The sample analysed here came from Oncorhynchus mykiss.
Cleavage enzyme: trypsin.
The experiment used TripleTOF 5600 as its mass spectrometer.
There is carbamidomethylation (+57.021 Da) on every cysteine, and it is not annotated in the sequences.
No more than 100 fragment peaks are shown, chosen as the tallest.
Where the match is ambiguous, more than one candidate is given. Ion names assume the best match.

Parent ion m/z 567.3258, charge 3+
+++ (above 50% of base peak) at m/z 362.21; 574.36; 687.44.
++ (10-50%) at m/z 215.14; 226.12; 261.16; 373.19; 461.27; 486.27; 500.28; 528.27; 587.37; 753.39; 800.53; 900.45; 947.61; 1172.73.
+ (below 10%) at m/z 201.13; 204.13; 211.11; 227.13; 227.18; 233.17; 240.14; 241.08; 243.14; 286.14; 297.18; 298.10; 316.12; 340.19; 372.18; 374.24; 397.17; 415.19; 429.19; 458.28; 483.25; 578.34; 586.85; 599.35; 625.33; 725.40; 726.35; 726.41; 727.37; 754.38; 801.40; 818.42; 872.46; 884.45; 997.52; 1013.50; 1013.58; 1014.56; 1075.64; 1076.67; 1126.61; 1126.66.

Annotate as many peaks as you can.
204.13: y2 +GK
261.16: y3 +G
362.21: y4 +T
461.27: y5 +V
574.36: y6 +L
687.44: y7 +I
800.53: y8 +L
947.61: y9 +F
1075.64: y10 +Q
1172.73: y11 +P
586.85: y11++
372.18: b3 +IEE
429.19: b4 +G
528.27: b5 +V
625.33: b6 +P
753.39: b7 +Q
900.45: b8 +F
1126.61: b10 +LI
578.34: y11-NH3++
215.14: a2
872.46: a8
227.18: LI internal
286.14: EGV internal
373.19: PQF internal
486.27: PQFL internal

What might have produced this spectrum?
IEEGVPQFLILVTGGK
Posterior probability: 99%

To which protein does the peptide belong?
Collagen alpha-3(VI) chain (A0A8C7T7K8), residues 3989 to 4004; number of other genes with the same peptide: 10.